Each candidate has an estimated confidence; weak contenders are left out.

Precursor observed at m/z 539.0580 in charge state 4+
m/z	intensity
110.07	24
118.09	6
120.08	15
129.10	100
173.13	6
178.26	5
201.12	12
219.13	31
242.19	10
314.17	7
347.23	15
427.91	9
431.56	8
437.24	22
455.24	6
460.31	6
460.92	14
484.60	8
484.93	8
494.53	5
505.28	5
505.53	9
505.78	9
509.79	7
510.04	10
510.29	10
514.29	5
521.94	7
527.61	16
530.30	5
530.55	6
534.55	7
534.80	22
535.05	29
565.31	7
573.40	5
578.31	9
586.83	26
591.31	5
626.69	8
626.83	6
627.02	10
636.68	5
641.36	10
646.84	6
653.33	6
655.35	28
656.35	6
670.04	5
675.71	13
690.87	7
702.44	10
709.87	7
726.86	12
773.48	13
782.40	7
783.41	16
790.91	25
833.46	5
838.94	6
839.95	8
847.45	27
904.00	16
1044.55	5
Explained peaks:
110.07 imm H
118.09 y1
120.08 imm F
201.12 y2-H2O
219.13 y2
242.19 internal IK
314.17 internal EIA
347.23 y3
437.24 b11³⁺
460.31 y4
460.92 b12³⁺
484.60 b13³⁺
484.93 b13³⁺ isotope
527.61 b14³⁺
534.55 prec-H2O⁴⁺
534.80 prec-NH3⁴⁺
535.05 prec-NH3⁴⁺ isotope
565.31 b15³⁺
573.40 y5
578.31 b10-NH3²⁺
586.83 b10²⁺
626.69 y17³⁺
627.02 y17³⁺ isotope
646.84 b11-NH3²⁺
655.35 b11²⁺
675.71 y18³⁺
690.87 b12²⁺
702.44 y6
773.48 y7
782.40 b14-NH3²⁺
790.91 b14²⁺
838.94 b15-NH3²⁺
847.45 b15²⁺
904.00 b16²⁺
Shortlist:
1. KFGEEIARLQHAAELIKTV, probability 99%
Mods: none | Theoretical neutral mass: 2152.2004 Da | Explained intensity: 61% | Organism: Homo sapiens | Precursor neutral mass: 2152.203 Da | Order not shown by the fragments: G3-Q10

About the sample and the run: Sample species: Homo sapiens. Experimental condition: material: brain tumor tissue; clinical group: medulloblastoma; extract: HLA class II immunoprecipitation (Tü39 and L243). No protease was used to prepare these peptides. Spectra from Orbitrap Fusion Lumos, fragmentation method HCD.